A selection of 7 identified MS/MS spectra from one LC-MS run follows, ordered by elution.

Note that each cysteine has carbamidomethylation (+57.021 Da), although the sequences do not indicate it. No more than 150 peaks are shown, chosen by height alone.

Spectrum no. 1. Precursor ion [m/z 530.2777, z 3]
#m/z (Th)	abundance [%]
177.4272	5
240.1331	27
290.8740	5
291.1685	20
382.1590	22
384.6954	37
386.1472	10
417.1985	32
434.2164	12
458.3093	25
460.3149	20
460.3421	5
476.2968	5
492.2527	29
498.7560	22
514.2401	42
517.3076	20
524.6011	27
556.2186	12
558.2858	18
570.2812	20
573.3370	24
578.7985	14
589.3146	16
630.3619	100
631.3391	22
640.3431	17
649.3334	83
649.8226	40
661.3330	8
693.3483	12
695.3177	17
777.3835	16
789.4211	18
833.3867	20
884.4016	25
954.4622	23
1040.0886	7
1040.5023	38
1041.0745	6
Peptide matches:
1. YKGSLSGEHGDGILR, probability 90%
Ions assigned: 458.31 y4, 524.60 parent-NH3+++, 573.34 y5, 630.36 y6, 649.33 y13++, 693.35 b7, 1040.50 y10

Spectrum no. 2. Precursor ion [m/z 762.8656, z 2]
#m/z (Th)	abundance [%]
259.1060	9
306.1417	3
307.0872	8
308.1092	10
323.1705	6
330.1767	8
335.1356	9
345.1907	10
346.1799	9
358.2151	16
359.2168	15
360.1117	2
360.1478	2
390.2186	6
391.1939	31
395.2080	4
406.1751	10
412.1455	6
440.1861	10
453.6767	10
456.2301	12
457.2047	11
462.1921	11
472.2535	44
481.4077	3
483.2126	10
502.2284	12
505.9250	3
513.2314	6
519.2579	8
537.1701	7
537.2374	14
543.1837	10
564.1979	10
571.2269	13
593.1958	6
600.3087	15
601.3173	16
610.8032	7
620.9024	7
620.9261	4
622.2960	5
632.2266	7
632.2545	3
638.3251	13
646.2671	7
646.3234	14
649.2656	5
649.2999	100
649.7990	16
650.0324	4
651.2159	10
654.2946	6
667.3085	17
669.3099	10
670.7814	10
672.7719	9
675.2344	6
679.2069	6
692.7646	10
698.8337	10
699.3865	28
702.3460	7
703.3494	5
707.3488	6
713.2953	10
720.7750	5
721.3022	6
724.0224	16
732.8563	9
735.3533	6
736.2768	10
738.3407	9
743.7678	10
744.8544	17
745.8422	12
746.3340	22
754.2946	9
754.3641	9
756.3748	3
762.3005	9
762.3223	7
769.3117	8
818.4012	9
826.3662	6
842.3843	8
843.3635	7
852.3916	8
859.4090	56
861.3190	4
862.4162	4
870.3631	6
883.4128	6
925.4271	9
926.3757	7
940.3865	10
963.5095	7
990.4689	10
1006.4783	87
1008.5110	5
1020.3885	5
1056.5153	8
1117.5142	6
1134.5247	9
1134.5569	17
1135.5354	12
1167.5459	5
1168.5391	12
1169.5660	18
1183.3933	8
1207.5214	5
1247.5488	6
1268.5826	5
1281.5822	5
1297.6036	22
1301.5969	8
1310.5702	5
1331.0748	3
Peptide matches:
1. INYQFCVQNPNK, probability 99%
Ions assigned: 358.22 y3, 391.19 b3, 406.18 NYQ internal, 472.25 y4, 502.23 b4-NH3, 519.26 b4, 600.31 y5, 649.30 y10++, 649.80 y10++ isotope, 699.39 y6, 754.36 parent-NH3++, 826.37 b6, 842.38 y7-NH3, 859.41 y7, 925.43 b7, 1006.48 y8, 1117.51 y9-NH3, 1134.52 y9, 1135.54 y9 isotope, 1167.55 b9, 1247.55 b10-NH3, 1297.60 y10

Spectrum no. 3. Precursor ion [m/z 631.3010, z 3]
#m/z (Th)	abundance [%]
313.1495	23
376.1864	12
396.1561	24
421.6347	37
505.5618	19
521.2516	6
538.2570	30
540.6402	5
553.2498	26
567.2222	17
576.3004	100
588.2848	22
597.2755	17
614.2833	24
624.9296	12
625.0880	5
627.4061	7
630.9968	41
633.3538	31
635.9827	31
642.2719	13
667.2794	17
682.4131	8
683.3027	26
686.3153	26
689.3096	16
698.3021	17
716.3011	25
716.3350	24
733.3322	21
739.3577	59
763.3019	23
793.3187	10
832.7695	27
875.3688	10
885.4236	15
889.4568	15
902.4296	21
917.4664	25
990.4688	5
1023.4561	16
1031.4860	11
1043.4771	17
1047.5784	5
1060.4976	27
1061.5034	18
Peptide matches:
1. ISSDTQTVASYYSLDNK, probability 90%
Ions assigned: 376.19 y3, 576.30 y5, 614.28 b6-H2O, 686.32 y12-NH3++, 716.30 b7-NH3, 733.33 b7, 739.36 y6, 885.42 b9-H2O, 902.43 y7, 990.47 b10, 1043.48 y9-NH3, 1060.50 y9, 1061.50 y9 isotope

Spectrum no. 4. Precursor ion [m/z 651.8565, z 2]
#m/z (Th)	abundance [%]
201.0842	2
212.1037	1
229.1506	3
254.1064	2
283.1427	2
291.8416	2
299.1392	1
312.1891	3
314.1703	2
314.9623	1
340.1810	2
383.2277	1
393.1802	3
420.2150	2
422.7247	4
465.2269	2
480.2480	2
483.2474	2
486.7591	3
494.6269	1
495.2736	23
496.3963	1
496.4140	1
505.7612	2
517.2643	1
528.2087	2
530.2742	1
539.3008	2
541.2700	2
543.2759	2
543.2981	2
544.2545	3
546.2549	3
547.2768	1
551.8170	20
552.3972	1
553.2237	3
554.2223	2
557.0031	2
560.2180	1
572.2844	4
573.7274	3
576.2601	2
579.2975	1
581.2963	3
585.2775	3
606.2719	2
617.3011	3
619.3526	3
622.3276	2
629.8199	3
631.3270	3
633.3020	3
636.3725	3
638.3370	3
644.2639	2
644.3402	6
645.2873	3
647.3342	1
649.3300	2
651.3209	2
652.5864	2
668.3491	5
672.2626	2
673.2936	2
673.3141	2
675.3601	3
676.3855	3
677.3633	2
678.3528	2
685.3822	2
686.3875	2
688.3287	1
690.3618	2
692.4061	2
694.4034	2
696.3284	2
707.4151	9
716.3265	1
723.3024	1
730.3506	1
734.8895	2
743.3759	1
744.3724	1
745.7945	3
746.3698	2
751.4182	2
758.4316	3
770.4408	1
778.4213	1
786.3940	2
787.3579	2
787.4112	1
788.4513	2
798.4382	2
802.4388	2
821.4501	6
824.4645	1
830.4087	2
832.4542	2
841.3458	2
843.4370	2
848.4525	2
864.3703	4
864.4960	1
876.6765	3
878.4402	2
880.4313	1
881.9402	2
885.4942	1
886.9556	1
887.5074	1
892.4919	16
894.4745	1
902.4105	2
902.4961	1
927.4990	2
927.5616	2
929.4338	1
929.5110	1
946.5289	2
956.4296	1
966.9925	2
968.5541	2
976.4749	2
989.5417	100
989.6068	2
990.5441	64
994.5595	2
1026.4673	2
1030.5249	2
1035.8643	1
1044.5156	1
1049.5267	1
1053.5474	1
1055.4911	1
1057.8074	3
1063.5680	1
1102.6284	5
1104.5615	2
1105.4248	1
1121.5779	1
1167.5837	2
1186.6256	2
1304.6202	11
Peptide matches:
1. EALPANAQTFLK, probability 99%
Ions assigned: 201.08 b2, 283.14 PAN internal, 314.17 b3, 486.76 y9-NH3++, 495.27 y9++, 543.30 y10-NH3++, 551.82 y10++, 619.35 y5-NH3, 636.37 y5, 649.33 b7-H2O, 707.42 y6, 821.45 y7, 878.44 b9-H2O, 892.49 y8, 989.54 y9, 990.54 y9 isotope, 1102.63 y10

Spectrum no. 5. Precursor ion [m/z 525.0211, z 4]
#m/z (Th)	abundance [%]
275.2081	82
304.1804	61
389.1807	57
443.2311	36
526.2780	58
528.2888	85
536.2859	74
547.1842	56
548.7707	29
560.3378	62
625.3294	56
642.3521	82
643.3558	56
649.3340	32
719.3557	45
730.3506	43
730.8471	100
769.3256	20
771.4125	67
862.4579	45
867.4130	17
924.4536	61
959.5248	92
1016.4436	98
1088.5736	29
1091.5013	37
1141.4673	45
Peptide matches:
1. YQPVTFAAMEGIFHTEKK, probability 90%
Ions assigned: 275.21 y2, 389.18 b3, 536.29 y9-NH3++, 625.33 y5-NH3, 642.35 y5, 643.36 y5 isotope, 771.41 y6-H2O, 959.52 y8, 1088.57 y9

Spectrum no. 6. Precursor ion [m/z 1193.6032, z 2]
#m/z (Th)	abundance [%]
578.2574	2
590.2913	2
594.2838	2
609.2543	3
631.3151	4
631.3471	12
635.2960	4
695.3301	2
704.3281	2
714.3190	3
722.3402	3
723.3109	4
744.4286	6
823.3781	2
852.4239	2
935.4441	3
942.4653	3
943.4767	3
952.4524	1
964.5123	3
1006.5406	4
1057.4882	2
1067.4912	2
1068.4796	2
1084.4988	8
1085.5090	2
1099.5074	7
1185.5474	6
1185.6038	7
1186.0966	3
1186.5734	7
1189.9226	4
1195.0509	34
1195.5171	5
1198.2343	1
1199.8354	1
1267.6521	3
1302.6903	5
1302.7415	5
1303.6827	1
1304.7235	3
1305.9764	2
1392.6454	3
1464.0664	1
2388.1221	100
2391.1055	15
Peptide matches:
1. LTTNEYTFNPQLGYISLQQR, probability 90%
Ions assigned: 631.35 y5, 704.33 b6-H2O, 722.34 b6, 744.43 y6, 823.38 b7, 952.45 b8-H2O, 964.51 y8, 1084.50 b9, 1085.51 b9 isotope, 1302.74 y11

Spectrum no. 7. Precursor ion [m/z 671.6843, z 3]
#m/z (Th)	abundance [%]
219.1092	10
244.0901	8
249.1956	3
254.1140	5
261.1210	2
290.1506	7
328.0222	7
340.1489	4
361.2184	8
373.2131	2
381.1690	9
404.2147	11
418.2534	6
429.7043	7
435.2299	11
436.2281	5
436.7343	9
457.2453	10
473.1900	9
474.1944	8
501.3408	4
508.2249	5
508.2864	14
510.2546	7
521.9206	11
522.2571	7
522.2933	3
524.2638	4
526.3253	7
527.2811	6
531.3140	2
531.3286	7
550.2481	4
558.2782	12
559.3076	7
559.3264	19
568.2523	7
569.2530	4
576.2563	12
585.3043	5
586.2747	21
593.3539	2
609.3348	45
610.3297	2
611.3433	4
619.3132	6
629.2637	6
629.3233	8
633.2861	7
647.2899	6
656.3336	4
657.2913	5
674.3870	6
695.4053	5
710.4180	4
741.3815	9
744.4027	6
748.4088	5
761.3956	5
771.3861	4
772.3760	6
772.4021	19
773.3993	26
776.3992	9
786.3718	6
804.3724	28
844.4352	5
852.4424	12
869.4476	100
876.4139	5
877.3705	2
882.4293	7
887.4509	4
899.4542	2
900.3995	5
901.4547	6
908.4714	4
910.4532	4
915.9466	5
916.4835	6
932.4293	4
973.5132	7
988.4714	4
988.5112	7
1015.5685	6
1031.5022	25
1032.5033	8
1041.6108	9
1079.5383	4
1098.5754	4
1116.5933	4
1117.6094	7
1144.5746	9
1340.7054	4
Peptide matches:
1. GVAFALDELDIPYTFVSR, probability 90%
Ions assigned: 290.15 AFA internal, 361.22 y3, 435.23 y7++, 473.19 DELD internal, 508.29 y4, 531.33 a6, 559.33 b6, 609.33 y5, 656.33 b7-H2O, 772.40 y6, 869.45 y7, 916.48 b9, 1031.50 b10, 1032.50 b10 isotope, 1079.54 y9-H2O, 1116.59 a11, 1144.57 b11

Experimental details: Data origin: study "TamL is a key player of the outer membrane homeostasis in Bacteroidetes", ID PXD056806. Material from Flavobacterium johnsoniae was analysed. Sample details: medium: CYE medium. Enzyme used for proteolysis: trypsin. The mass spectrometer was timsTOF Pro.